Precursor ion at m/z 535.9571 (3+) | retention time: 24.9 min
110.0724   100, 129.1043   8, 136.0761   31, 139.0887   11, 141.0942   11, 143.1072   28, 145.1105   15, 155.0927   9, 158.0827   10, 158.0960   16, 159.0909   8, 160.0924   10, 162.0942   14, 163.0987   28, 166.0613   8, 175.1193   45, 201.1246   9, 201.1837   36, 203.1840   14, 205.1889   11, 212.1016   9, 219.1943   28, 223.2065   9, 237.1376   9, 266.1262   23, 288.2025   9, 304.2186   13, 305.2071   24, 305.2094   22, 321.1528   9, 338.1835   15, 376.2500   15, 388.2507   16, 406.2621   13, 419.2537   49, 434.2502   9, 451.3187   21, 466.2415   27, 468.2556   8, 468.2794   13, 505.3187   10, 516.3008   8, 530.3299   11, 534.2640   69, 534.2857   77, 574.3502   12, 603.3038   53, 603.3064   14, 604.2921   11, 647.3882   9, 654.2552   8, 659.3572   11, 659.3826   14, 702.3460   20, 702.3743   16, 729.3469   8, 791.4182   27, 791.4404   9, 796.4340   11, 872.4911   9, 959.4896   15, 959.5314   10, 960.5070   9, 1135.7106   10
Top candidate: (itraq8)-NDLSGLVHQYR (firm, 99%)
Chemical formula: C63[13C]7H112N21[15N]O21
Share of listed intensity explained: 39%
Bonds covered: 10 of 10
Protein match: Ig-like domain-containing protein (A0ABI7ZQZ7)
Location: 80-90
Species: Felis catus
Order not shown by the fragments: none
Interpreted peaks:
y1	175.12
y2	338.18
y3	466.24
y4	603.30
y5	702.37
y7	872.49
y8	959.49
b1	419.25
b2	534.29
b5	791.42
y2-NH3	321.15
imm. H	110.07
imm. Y	136.08

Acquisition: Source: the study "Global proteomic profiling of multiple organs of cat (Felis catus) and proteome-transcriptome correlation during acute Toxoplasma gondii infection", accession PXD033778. Derived from Felis catus. Conditions of this sample: time: 7 days post-infection. The enzyme used for digestion was trypsin. Analysis was carried out on TripleTOF 5600.